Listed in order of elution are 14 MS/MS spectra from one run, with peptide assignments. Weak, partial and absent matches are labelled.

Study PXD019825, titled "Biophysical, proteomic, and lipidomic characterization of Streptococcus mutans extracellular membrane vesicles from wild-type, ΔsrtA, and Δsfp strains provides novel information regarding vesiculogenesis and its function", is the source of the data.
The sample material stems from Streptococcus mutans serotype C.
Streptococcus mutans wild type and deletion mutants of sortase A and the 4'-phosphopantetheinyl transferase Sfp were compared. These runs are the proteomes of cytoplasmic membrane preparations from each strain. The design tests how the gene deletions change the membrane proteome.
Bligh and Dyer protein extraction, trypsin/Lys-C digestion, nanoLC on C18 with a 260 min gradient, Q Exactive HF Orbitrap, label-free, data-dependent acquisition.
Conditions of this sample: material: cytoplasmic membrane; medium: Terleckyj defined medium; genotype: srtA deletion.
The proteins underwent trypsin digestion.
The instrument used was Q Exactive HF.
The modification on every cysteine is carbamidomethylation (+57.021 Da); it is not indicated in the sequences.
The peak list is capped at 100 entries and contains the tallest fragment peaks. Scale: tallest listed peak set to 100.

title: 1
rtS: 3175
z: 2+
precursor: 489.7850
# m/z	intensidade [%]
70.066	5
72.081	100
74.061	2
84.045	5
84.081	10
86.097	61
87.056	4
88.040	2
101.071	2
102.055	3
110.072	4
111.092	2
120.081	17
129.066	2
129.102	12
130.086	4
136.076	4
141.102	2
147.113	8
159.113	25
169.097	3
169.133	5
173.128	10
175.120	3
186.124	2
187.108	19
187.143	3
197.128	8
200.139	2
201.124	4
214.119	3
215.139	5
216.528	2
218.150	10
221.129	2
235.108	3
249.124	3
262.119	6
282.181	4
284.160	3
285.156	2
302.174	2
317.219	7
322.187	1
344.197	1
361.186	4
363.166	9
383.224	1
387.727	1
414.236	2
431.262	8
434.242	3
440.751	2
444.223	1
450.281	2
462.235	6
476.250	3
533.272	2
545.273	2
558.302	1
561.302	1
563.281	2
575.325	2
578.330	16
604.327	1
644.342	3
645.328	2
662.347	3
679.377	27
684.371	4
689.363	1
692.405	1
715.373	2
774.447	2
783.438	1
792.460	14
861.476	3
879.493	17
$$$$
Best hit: VSLTFNVAK
Confidence: 0.99
Modifications: none; Explained intensity: 84%; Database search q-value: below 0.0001; Order taken from the database: none
Marked peaks: 147.113 [y1]; 218.150 [y2]; 317.219 [y3]; 431.262 [y4]; 578.330 [y5]; 679.377 [y6]; 792.460 [y7]; 879.493 [y8]; 187.108 [b2]; 662.347 [b6]; 129.102 [y1-H2O]; 130.086 [y1-NH3]; 200.139 [y2-H2O]; 201.124 [y2-NH3]; 414.236 [y4-NH3]; 561.302 [y5-NH3]; 774.447 [y7-H2O]; 387.727 [y7-H2O++]; 861.476 [y8-H2O]; 169.097 [b2-H2O]; 282.181 [b3-H2O]; 644.342 [b6-H2O]; 645.328 [b6-NH3]; 159.113 [a2]; 186.124 [int. NV-CO]; 187.143 [int. LT-CO]; 197.128 [int. LT-H2O]; 214.119 [int. NV]; 215.139 [int. LT]; 221.129 [int. TF-CO]; 249.124 [int. TF]; 262.119 [int. FN]; 284.160 [int. SLT-H2O]; 285.156 [int. NVA]; 302.174 [int. SLT]; 361.186 [int. FNV]; 363.166 [int. TFN]; 462.235 [int. TFNV]; 476.250 [int. LTFN]; 72.081 [Imm-V]; 74.061 [Imm-T]; 84.081 [Imm-K-NH3]; 86.097 [Imm-L/I]; 87.056 [Imm-N]; 120.081 [Imm-F]

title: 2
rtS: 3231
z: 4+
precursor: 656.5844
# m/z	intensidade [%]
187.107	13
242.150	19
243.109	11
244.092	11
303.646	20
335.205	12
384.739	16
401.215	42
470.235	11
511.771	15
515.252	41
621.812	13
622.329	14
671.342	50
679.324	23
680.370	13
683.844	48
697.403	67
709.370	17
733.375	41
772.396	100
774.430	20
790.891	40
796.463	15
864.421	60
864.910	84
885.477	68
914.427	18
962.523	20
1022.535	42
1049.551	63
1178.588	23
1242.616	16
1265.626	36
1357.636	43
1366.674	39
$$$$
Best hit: VKNIGNAVVGANEDGYHLTGVNPER
Confidence: 0.90
Modifications: none; Explained intensity: 57%; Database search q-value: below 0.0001; Order taken from the database: V1-A7, G10-E13, G15-Y16, G20-V21, P23-R25
Marked peaks: 401.215 [y3]; 515.252 [y4]; 671.342 [y6]; 772.396 [y7]; 885.477 [y8]; 1022.535 [y9]; 511.771 [y9++]; 1242.616 [y11]; 621.812 [y11++]; 1357.636 [y12]; 679.324 [y12++]; 864.910 [y16++]; 914.427 [y17++]; 697.403 [b7]; 796.463 [b8]; 680.370 [b7-NH3]; 243.109 [int. GNA]; 244.092 [int. NE]

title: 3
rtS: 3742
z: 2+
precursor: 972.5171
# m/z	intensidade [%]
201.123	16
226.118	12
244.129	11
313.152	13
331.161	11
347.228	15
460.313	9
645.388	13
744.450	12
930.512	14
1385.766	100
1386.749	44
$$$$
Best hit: EVSDKPASTVGEVGQILSK
Confidence: 0.90
Modifications: none; Explained intensity: 79%; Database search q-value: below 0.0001; Order taken from the database: E1-K5, P6-V10, G11-E12, G14-Q15, L17-K19
Marked peaks: 347.228 [y3]; 460.313 [y4]; 645.388 [y6]; 744.450 [y7]; 930.512 [y9]; 1385.766 [y14]; 201.123 [a2]; 244.129 [int. DK]; 313.152 [int. SDK-H2O]; 331.161 [int. SDK]

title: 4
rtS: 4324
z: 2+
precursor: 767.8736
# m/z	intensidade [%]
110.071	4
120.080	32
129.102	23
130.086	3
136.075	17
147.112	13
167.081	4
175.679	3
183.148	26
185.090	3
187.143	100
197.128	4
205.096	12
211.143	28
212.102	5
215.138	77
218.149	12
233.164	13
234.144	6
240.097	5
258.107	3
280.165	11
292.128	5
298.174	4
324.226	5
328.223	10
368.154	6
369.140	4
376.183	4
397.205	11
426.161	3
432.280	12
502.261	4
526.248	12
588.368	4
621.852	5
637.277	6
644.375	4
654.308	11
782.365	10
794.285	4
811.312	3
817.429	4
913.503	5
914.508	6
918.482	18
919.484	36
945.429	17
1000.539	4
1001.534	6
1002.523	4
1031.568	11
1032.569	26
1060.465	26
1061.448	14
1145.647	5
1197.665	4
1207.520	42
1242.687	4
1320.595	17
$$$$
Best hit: TLIFDYQQEYSK
Confidence: 0.99
Modifications: none; Explained intensity: 58%; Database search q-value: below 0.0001; Order taken from the database: T1-L2
Marked peaks: 147.112 [y1]; 234.144 [y2]; 397.205 [y3]; 526.248 [y4]; 654.308 [y5]; 782.365 [y6]; 945.429 [y7]; 1060.465 [y8]; 1207.520 [y9]; 1320.595 [y10]; 215.138 [b2]; 328.223 [b3]; 129.102 [y1-H2O]; 130.086 [y1-NH3]; 637.277 [y5-NH3]; 197.128 [b2-H2O]; 187.143 [a2]; 240.097 [int. QE-H2O]; 258.107 [int. QE]; 292.128 [int. YQ]; 376.183 [int. IFD]; 120.080 [Imm-F]; 136.075 [Imm-Y]

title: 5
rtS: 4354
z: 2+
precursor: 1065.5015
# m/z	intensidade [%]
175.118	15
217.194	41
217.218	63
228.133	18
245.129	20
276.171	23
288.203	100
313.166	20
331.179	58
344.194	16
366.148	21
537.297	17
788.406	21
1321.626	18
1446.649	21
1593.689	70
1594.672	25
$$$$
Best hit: KAMPFVNQNDDDAFKIYN
Confidence: 0.60
Marked peaks: 537.297 [y4]; 331.179 [b3]; 788.406 [b7]; 1446.649 [b13]; 1593.689 [b14]; 313.166 [b3-H2O]; 344.194 [int. PFV]

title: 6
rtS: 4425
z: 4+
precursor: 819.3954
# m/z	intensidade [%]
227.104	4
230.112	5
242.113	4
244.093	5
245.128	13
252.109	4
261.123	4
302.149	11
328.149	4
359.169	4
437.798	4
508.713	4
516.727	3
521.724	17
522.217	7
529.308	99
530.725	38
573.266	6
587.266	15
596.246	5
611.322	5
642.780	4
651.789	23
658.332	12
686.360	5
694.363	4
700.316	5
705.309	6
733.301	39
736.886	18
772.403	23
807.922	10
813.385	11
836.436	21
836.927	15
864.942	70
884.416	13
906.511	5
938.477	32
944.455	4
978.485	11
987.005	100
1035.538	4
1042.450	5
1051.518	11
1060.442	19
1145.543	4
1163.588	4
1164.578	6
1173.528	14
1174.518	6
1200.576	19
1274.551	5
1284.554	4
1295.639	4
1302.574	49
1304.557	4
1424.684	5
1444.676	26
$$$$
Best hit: NETHNHPTEIEPFGGAATCIGGAIRDPLSGR
Confidence: 0.90
Modifications: only the fixed ones; Explained intensity: 80%; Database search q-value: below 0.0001; Order taken from the database: N1-E2, T3-N5, P7-E9, C19-D26, P27-R31
Marked peaks: 529.308 [y5]; 686.360 [y13++]; 736.886 [y14++]; 772.403 [y15++]; 807.922 [y16++]; 836.436 [y17++]; 864.942 [y18++]; 938.477 [y19++]; 987.005 [y20++]; 658.332 [y20+++]; 1051.518 [y21++]; 244.093 [b2]; 596.246 [b5]; 733.301 [b6]; 1060.442 [b9]; 530.725 [b9++]; 1173.528 [b10]; 587.266 [b10++]; 1302.574 [b11]; 651.789 [b11++]; 700.316 [b12++]; 302.149 [y3-NH3]; 978.485 [y20-NH3++]; 1163.588 [y23-H2O++]; 521.724 [b9-H2O++]; 522.217 [b9-NH3++]; 1284.554 [b11-H2O]; 642.780 [b11-H2O++]; 705.309 [a6]; 227.104 [int. EP]; 245.128 [int. PF]; 252.109 [int. HN]; 328.149 [int. PTE]; 359.169 [int. PFGG]

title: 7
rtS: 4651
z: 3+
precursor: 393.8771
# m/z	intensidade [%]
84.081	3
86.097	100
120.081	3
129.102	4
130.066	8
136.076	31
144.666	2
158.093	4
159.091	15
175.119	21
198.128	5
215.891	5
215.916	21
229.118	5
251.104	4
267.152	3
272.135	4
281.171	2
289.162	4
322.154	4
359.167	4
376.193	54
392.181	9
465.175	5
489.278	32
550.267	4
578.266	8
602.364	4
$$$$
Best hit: IDYWLISNR
Confidence: 0.99
Modifications: none; Explained intensity: 83%; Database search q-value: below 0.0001; Order taken from the database: I1-D2
Marked peaks: 175.119 [y1]; 289.162 [y2]; 376.193 [y3]; 489.278 [y4]; 602.364 [y5]; 229.118 [b2]; 392.181 [b3]; 578.266 [b4]; 158.093 [y1-NH3]; 272.135 [y2-NH3]; 359.167 [y3-NH3]; 550.267 [a4]; 465.175 [int. DYW]; 86.097 [Imm-L/I]; 136.076 [Imm-Y]; 159.091 [Imm-W]

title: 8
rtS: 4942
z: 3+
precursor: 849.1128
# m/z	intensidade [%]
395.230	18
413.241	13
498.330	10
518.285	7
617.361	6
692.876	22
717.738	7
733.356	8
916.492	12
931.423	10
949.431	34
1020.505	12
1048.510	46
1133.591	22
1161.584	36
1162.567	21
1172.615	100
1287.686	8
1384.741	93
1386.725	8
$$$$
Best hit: RYANLDDTVIPDAENLKVTLER
Confidence: 0.90
Modifications: none; Explained intensity: 62%; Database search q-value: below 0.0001; Order taken from the database: R1-D6, D7-T8, D12-K17, T19-R22
Marked peaks: 518.285 [y4]; 617.361 [y5]; 1287.686 [y11]; 1384.741 [y12]; 692.876 [y12++]; 733.356 [b6]; 949.431 [b8]; 1048.510 [b9]; 1161.584 [b10]; 931.423 [b8-H2O]; 1020.505 [a9]; 1133.591 [a10]

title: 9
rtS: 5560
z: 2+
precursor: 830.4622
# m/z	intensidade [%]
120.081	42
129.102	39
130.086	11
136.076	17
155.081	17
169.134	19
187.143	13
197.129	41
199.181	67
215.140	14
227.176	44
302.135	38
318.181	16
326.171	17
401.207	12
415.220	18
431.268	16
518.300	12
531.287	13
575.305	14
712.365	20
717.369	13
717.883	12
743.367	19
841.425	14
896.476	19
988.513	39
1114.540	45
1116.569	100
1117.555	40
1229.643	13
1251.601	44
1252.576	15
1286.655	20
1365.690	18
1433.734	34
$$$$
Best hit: LIFGIGYALHDAIEK
Confidence: 0.99
Modifications: none; Explained intensity: 51%; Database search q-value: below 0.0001; Order taken from the database: G6-Y7, A8-L9, D11-K15
Marked peaks: 575.305 [y5]; 712.365 [y6]; 896.476 [y8]; 1116.569 [y10]; 1229.643 [y11]; 1286.655 [y12]; 1433.734 [y13]; 717.369 [y13++]; 227.176 [b2]; 431.268 [b4]; 129.102 [y1-H2O]; 130.086 [y1-NH3]; 199.181 [a2]; 318.181 [int. IFG]; 120.081 [Imm-F]; 136.076 [Imm-Y]
Another precursor seems to contribute: LTEAVPGFPIVLHGGSGIPDDQIR [z=3] - 215.140 [b2]; 415.220 [b4]; 531.287 [y4]; 743.367 [y6]; 1114.540 [y11]; 1251.601 [y12]

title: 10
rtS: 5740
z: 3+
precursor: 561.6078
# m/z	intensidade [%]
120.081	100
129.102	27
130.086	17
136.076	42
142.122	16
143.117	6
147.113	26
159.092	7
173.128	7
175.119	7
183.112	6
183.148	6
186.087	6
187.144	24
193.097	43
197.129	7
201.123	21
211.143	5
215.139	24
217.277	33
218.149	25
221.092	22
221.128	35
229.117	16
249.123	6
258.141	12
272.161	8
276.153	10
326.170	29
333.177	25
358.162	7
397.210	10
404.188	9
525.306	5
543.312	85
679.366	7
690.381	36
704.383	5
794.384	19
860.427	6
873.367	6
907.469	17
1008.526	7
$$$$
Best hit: GYAGMVEGDIFPLDAK
Confidence: 0.90
Modifications: none; Explained intensity: 66%; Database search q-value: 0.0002; Order taken from the database: G1-Y2, A3-I10, P12-L13
Marked peaks: 147.113 [y1]; 218.149 [y2]; 333.177 [y3]; 543.312 [y5]; 272.161 [y5++]; 690.381 [y6]; 221.092 [b2]; 129.102 [y1-H2O]; 130.086 [y1-NH3]; 201.123 [y2-NH3]; 525.306 [y5-H2O]; 193.097 [a2]; 183.148 [int. PL-CO]; 211.143 [int. PL]; 229.117 [int. VE]; 326.170 [int. PLD]; 397.210 [int. PLDA]; 120.081 [Imm-F]; 136.076 [Imm-Y]

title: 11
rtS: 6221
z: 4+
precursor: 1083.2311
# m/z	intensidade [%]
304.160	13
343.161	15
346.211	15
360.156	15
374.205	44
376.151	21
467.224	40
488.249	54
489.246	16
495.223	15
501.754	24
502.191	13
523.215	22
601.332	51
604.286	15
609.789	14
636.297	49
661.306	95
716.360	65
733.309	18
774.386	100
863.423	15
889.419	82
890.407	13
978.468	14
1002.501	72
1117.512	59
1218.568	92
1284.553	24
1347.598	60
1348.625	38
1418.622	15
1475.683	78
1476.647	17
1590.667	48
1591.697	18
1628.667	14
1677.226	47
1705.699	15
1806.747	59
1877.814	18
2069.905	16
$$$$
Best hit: FDPYINIDPGTMSPYQHGEVYVTDDGAETDLDLGHYER
Confidence: 0.90
Modifications: none; Explained intensity: 84%; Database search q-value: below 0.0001; Order taken from the database: F1-P3, N6-I7, P9-V22, G26-A27, E37-R38
Marked peaks: 304.160 [y2]; 467.224 [y3]; 604.286 [y4]; 661.306 [y5]; 774.386 [y6]; 889.419 [y7]; 1002.501 [y8]; 501.754 [y8++]; 1117.512 [y9]; 1218.568 [y10]; 609.789 [y10++]; 1347.598 [y11]; 1475.683 [y13]; 1705.699 [y15]; 1806.747 [y16]; 360.156 [b3]; 523.215 [b4]; 636.297 [b5]; 863.423 [b7]; 978.468 [b8]; 1590.667 [y28-H2O++]; 733.309 [b6-NH3]; 2069.905 [b37-NH3++]; 495.223 [a4]; 343.161 [int. NID]; 374.205 [int. PYI]; 376.151 [int. DPY]; 488.249 [int. PYIN]; 601.332 [int. PYINI]; 716.360 [int. PYINID]

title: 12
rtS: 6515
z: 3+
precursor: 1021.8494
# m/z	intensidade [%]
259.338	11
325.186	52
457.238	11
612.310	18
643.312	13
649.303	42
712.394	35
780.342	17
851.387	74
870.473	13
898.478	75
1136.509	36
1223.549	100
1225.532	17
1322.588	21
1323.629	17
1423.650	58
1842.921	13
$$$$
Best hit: VGVKEAGAWPVQFGTITVSDGIAMGTQGMR
Confidence: 0.90
Modifications: none; Explained intensity: 84%; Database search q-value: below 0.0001; Order taken from the database: V1-A8, P10-I16, D20-I22, G25-R30
Marked peaks: 649.303 [y6]; 780.342 [y7]; 851.387 [y8]; 1136.509 [y11]; 1223.549 [y12]; 1322.588 [y13]; 1423.650 [y14]; 712.394 [b8]; 898.478 [b9]; 870.473 [a9]; 325.186 [int. PVQ]

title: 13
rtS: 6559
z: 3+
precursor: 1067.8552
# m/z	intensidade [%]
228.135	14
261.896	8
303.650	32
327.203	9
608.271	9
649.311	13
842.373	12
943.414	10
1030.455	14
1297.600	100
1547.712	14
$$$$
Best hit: VGSSFLYSKNDPFLVSYPGLSTFSSNMEK
Confidence: 0.60
Marked peaks: 608.271 [y5]; 842.373 [y7]; 943.414 [y8]; 1030.455 [y9]; 1297.600 [y12]; 649.311 [y12++]; 1547.712 [y14]

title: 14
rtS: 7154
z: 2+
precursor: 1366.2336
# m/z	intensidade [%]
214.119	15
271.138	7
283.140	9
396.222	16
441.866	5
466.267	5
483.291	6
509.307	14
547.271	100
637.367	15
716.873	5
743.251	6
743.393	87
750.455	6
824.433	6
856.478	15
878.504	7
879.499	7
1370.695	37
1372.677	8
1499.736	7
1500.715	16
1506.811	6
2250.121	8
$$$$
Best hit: VNVGLPANLLQIEPTQGMIPVPSESK
Confidence: 0.90
Modifications: none; Explained intensity: 84%; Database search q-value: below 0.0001; Order taken from the database: V1-N2, V3-L5, P6-L9, L10-I12, P14-M18, P20-V21, P22-K26
Marked peaks: 547.271 [y5]; 743.393 [y7]; 856.478 [y8]; 1370.695 [y13]; 1499.736 [y14]; 214.119 [b2]; 483.291 [b5]; 878.504 [b9]; 466.267 [b5-NH3]; 271.138 [int. NVG]; 283.140 [int. PAN]; 396.222 [int. LPAN]; 509.307 [int. PANLL]; 637.367 [int. PANLLQ]; 879.499 [b9 isotope]